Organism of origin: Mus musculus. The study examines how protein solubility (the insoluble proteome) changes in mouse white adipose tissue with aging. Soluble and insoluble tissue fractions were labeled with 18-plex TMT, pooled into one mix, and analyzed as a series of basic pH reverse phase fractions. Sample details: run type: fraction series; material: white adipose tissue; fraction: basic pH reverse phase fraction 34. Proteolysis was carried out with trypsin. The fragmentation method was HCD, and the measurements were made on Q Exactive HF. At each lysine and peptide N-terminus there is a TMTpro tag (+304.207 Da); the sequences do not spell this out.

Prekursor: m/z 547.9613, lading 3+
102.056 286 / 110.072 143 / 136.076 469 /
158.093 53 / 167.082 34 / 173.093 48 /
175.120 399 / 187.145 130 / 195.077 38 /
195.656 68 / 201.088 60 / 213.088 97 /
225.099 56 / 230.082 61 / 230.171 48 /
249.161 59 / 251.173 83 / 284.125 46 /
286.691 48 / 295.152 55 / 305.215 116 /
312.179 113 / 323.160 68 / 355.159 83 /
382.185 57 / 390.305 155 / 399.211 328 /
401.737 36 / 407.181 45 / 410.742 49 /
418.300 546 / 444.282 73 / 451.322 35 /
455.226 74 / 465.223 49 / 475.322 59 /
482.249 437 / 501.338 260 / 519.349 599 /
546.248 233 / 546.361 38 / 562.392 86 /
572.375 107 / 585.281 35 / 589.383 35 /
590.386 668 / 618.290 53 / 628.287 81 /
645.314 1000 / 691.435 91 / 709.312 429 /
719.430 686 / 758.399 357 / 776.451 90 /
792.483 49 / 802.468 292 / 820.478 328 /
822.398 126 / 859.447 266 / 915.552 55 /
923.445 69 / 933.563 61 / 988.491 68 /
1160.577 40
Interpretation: ITAETLYM[+15.9949]SHR
How sure: confident, 99%
Modified residues: oxidation on M8
Formula: C65[13C]7H117N17[15N]2O22S
Calculated monoisotopic mass: 1640.8517 Da
Matched intensity: 86%
Bonds covered: 10 of 10
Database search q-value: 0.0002
Protein: Extended synaptotagmin-1 (Esyt1, Q3U7R1)
Residues: 105-115
Protein's organism: Mus musculus
Peak labels: y5-CH4SO (645.314), b4 (719.430), b3 (590.386), b2 (519.349), b1 (418.300), imm Y (136.076), y4-CH4SO (482.249), y5 (709.312), y1 (175.120), y6-CH4SO (758.399), b5 (820.478), y3 (399.211), b5-H2O (802.468), imm E (102.056), y7-CH4SO (859.447), b2-H2O (501.338), y4 (546.248), a1 (390.305), imm H (110.072), y6 (822.398), intact tag (305.215), y2 (312.179), b3-H2O (572.375), a4 (691.435), a3 (562.392), y5 2+ (355.159), y7 (923.445), y8-CH4SO (988.491), y5-CH4SO 2+ (323.160), b6 (933.563), int. AE (201.088), y3-NH3 (382.185), int. SH (225.099), y2-NH3 (295.152), b6-H2O (915.552), y1-NH3 (158.093), a5 (792.483), int. TA (173.093), y10-CH4SO (1160.577)